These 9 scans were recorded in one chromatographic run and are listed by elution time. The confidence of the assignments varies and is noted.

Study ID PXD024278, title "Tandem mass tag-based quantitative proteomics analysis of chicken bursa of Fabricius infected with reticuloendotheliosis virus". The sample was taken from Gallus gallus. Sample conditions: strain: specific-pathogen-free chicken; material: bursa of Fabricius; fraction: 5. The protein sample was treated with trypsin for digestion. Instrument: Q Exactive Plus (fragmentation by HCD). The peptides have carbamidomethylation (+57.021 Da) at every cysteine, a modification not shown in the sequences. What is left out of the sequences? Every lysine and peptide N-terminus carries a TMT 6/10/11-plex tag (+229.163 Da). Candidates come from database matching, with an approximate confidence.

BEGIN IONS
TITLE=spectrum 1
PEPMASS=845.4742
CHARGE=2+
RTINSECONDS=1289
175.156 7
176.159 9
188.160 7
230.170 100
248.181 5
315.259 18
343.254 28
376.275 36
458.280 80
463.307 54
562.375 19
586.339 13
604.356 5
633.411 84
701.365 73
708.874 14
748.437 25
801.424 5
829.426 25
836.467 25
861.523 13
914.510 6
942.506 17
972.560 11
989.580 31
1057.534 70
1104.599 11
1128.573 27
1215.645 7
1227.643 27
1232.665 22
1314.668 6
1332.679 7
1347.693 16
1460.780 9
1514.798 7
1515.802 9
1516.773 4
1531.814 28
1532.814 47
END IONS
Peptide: LN[+0.9840]QDQLDAVSK (99%)
Labelled peaks: {"230.170": "cleaved tag", "633.411": "y4", "458.280": "b2", "701.365": "b4", "1057.534": "b7", "463.307": "y2", "376.275": "y1", "989.580": "y7", "343.254": "b1", "1128.573": "b8", "1227.643": "b9", "836.467": "prec-H2O++", "748.437": "y5", "829.426": "b5", "1232.665": "y9", "562.375": "y3", "315.259": "a1", "942.506": "b6", "1347.693": "y10", "861.523": "y6", "586.339": "b3", "1104.599": "y8", "972.560": "y7-NH3", "1215.645": "y9-NH3", "1314.668": "b10", "914.510": "a6", "801.424": "a5"}

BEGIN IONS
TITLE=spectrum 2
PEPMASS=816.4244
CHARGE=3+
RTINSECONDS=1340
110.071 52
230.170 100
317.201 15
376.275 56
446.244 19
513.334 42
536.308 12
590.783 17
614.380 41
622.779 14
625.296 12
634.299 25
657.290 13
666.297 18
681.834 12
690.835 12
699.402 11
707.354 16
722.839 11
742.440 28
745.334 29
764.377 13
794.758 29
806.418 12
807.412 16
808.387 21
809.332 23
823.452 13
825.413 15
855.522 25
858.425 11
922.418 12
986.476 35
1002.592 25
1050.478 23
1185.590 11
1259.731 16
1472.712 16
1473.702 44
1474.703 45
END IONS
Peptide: GEM[+15.9949]MDLQHGSLFLQTHK as its M+1 isotope (50%) / GEMM[+15.9949]DLQHGSLFLQTHK as its M+1 isotope (45%)
Labelled peaks, taking the likeliest candidate: {"230.170": "cleaved tag", "376.275": "y1", "110.071": "imm(H)", "513.334": "y2", "614.380": "y3", "986.476": "b7-CH4SO", "745.334": "b5-CH4SO", "794.758": "prec-CH4SO+++", "742.440": "y4", "1002.592": "y6", "855.522": "y5", "1050.478": "b7", "809.332": "b5", "666.297": "b10++", "1259.731": "y9", "622.779": "b9++", "657.290": "b10-H2O++", "922.418": "b6", "722.839": "b11++", "858.425": "b6-CH4SO"}

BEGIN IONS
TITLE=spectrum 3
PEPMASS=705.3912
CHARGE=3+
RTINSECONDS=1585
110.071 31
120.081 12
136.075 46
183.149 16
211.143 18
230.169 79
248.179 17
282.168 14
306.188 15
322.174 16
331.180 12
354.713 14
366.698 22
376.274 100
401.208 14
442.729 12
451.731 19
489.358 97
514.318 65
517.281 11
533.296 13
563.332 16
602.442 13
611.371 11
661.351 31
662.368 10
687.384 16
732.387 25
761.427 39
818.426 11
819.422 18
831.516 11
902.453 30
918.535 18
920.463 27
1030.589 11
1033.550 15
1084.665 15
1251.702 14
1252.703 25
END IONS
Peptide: MATQASTLYSNN[+0.9840]IIK (65%) / MATQASTLYSN[+0.9840]NIIK (35%)
Labelled peaks, taking the likeliest candidate: {"376.274": "y1", "489.358": "y2", "230.169": "cleaved tag", "136.075": "imm(Y)", "661.351": "b4", "902.453": "b7-H2O", "920.463": "b7", "732.387": "b5", "819.422": "b6", "918.535": "y6", "1033.550": "b8", "602.442": "y3", "533.296": "b3", "831.516": "y5"}

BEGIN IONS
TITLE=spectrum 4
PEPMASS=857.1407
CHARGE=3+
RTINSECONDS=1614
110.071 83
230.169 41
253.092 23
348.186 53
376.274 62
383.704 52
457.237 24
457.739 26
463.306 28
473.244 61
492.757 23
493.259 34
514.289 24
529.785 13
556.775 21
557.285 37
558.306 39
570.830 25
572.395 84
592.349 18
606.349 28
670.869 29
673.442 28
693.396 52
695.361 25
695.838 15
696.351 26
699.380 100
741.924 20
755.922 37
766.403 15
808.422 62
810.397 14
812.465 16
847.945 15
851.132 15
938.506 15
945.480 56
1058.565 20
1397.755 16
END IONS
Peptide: ERVEAVNLAEGIIHDTESK as its M+1 isotope (99%)
Labelled peaks: {"699.380": "b11++", "110.071": "imm(H)", "808.422": "y5", "376.274": "y1", "473.244": "y6++", "945.480": "y6", "693.396": "y4", "230.169": "cleaved tag", "755.922": "b12++", "670.869": "b10++", "606.349": "b9++", "463.306": "y2", "570.830": "b8++", "514.289": "b7++", "253.092": "internal HD", "1058.565": "y7", "592.349": "y3", "812.465": "b13++", "1397.755": "b11", "938.506": "b15++", "851.132": "prec-NH3+++", "529.785": "y7++"}

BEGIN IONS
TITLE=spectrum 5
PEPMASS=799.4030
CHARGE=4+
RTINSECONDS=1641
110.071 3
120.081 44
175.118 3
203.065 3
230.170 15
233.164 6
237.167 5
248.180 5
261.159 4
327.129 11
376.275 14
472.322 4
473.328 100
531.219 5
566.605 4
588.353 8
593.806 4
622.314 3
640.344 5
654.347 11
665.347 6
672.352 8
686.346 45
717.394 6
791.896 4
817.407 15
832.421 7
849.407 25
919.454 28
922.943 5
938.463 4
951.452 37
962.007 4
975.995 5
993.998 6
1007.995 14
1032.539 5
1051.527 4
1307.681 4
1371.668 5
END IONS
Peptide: ERVPEAQM[+15.9949]GQPNDFGLFLSDEDPK as its M+1 isotope (95%) / ERVP[+15.9949]EAQMGQPNDFGLFLSDEDPK as its M+1 isotope (5%)
Labelled peaks, taking the likeliest candidate: {"473.328": "y2", "686.346": "b10++", "120.081": "imm(F)", "951.452": "b15++", "919.454": "y6", "849.407": "b13++", "230.170": "cleaved tag", "1007.995": "b16++", "376.275": "y1", "327.129": "internal PND", "588.353": "y3", "832.421": "y5", "233.164": "internal LF-CO", "717.394": "y4", "237.167": "y2++", "1032.539": "y7", "922.943": "b14++", "531.219": "internal PNDFG", "261.159": "internal LF", "1307.681": "b10-CH4SO", "791.896": "b12++", "593.806": "b8++", "203.065": "internal SD", "622.314": "b9++"}

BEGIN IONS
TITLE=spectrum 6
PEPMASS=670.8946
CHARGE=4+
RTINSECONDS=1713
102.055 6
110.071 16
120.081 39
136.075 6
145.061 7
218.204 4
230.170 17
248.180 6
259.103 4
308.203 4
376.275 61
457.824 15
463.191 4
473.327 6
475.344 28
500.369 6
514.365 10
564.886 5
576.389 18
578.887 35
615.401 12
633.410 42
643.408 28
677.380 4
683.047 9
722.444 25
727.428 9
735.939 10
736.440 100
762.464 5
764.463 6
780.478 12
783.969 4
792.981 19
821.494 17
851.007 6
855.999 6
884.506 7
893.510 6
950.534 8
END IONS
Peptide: KLLTLEEGELGSGNFGTVK as its M+1 isotope (99%)
Labelled peaks: {"736.440": "b9++", "376.275": "y1", "633.410": "y4", "120.081": "imm(F)", "578.887": "b6++", "475.344": "y2", "643.408": "b7++", "792.981": "b10++", "576.389": "y3", "230.170": "cleaved tag", "821.494": "b11++", "457.824": "b4++", "780.478": "y5", "615.401": "y4-H2O", "514.365": "b5++", "727.428": "b9-H2O++", "950.534": "b14++", "884.506": "b13-H2O++", "145.061": "internal GS", "893.510": "b13++", "102.055": "imm(E)", "855.999": "b12-H2O++", "762.464": "y5-H2O", "783.969": "b10-H2O++", "308.203": "y4-H2O++", "259.103": "internal SGN"}

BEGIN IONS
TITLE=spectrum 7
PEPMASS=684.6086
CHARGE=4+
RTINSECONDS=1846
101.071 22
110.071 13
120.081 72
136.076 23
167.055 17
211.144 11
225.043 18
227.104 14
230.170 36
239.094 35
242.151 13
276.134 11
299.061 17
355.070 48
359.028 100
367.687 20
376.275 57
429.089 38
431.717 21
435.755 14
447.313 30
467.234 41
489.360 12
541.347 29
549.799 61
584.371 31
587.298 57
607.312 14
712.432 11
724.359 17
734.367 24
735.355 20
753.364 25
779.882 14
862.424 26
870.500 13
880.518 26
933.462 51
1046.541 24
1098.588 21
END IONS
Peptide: N[+0.9840]NQFQALLQYADPMSAQHAK as its M+1 isotope (45%) / NN[+0.9840]QFQALLQYADPMSAQHAK as its M+1 isotope (35%) / NNQ[+0.9840]FQALLQYADPMSAQHAK as its M+1 isotope (10%) / none of these (10%)
Labelled peaks, taking the likeliest candidate: {"120.081": "imm(F)", "549.799": "y8++", "587.298": "b3", "376.275": "y1", "933.462": "b6", "230.170": "cleaved tag", "584.371": "y3", "447.313": "y2", "862.424": "b5", "1046.541": "b7", "734.367": "b4", "136.076": "imm(Y)", "101.071": "imm(Q)", "1098.588": "y8", "724.359": "y11++", "435.755": "y6++", "779.882": "y12-NH3++", "607.312": "y9++", "242.151": "internal LQ", "110.071": "imm(H)", "870.500": "y6", "712.432": "y4", "276.134": "internal QF"}

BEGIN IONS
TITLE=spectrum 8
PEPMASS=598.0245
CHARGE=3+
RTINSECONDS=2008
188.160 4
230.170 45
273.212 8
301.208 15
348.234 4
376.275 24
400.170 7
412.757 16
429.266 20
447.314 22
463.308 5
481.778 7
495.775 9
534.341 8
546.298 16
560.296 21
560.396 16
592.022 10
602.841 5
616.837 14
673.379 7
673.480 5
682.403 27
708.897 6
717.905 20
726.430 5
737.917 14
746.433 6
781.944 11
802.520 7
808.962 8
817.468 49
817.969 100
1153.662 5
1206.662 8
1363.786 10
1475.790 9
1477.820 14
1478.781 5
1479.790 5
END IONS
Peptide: AQPLSLEELLAK + a sodium ion in place of a proton (+21.982 Da) (site open) (90%)
Labelled peaks: {"230.170": "cleaved tag", "682.403": "y10++", "376.275": "y1", "447.314": "y2", "429.266": "b2", "560.396": "y3", "301.208": "b1", "737.917": "y11-NH3++", "592.022": "prec-H2O+++", "273.212": "a1", "802.520": "y5", "746.433": "y11++", "1153.662": "y8", "673.480": "y4", "726.430": "b5"}

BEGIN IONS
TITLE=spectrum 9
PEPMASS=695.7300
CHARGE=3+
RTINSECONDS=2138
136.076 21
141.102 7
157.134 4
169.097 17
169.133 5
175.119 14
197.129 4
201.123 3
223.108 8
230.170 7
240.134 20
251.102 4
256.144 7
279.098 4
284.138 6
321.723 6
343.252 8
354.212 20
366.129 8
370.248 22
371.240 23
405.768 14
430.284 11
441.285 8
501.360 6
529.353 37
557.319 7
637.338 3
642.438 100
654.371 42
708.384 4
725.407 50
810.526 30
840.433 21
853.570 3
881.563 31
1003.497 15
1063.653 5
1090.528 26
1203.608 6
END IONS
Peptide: ISVLPAALSYDAPWPVR as its M+1 isotope (99%)
Labelled peaks: {"642.438": "b4", "725.407": "y6", "654.371": "y5", "529.353": "b3", "881.563": "b7", "810.526": "b6", "1090.528": "y9", "371.240": "y3", "840.433": "y7", "136.076": "imm(Y)", "354.212": "y3-NH3", "240.134": "internal PAA", "169.097": "internal PA", "1003.497": "y8", "175.119": "y1", "430.284": "b2", "366.129": "internal SYD", "223.108": "internal SY-CO", "343.252": "b1", "230.170": "cleaved tag", "256.144": "internal PW-CO", "141.102": "internal PA-CO", "557.319": "y4", "1203.608": "y10", "501.360": "a3", "284.138": "internal PW", "169.133": "internal PV-CO", "708.384": "y6-NH3", "279.098": "internal YD", "251.102": "internal SY", "197.129": "internal PV", "201.123": "internal LS", "853.570": "a7", "637.338": "y5-NH3"}